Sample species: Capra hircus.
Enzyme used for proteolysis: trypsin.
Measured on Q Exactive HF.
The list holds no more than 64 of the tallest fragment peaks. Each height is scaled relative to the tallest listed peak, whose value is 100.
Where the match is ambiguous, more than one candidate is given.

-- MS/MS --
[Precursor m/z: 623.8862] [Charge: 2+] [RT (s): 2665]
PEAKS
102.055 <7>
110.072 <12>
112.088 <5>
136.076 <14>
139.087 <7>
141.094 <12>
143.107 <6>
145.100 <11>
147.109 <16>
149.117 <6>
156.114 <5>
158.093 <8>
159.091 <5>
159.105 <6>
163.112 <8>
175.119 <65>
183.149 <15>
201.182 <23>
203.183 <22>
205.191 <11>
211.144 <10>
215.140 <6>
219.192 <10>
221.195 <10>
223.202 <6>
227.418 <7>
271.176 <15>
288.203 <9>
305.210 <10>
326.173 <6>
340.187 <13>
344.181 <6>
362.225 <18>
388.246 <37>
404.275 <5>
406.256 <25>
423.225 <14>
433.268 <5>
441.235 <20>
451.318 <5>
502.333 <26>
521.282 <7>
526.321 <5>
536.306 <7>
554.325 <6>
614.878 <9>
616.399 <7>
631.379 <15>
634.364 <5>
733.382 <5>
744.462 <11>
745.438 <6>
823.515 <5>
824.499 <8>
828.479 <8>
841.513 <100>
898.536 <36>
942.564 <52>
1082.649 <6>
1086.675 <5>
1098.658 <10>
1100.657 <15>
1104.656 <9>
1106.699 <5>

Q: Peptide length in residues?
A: 8 residues in total.

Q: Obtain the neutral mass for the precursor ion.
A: Subtract 1.00728 from the m/z and multiply the result by 2: 1245.758 Da.

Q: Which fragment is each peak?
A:
- 102.055: imm E
- 112.088: imm R-17
- 158.093: y1-17
- 175.119: y1
- 271.176: y2-17
- 288.203: y2
- 326.173: internal-IET-18
- 340.187: internal-PIE
- 344.181: internal-IET
- 406.256: b1
- 441.235: internal-PIET
- 502.333: y4
- 614.878: precursor-18^2
- 616.399: b3
- 631.379: y5
- 744.462: y6
- 745.438: b4
- 828.479: b5-18
- 841.513: y7

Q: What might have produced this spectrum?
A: [+304.2054]-TPIETLIR
Estimated probability: 99%
Alternative assignments: none

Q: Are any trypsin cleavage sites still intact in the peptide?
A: None present.

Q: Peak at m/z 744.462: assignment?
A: Assignment for m/z 744.462: y6, i.e. the last 6 residues (IETLIR), charge 1+.

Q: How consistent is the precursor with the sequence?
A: Expected m/z 623.8872; deviation -1.7 ppm.

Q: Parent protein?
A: Nuclear receptor subfamily 2 group F member 1 (NR2F1, A0A452E513), residues 398 to 405 (other genes whose proteins hold it: 3).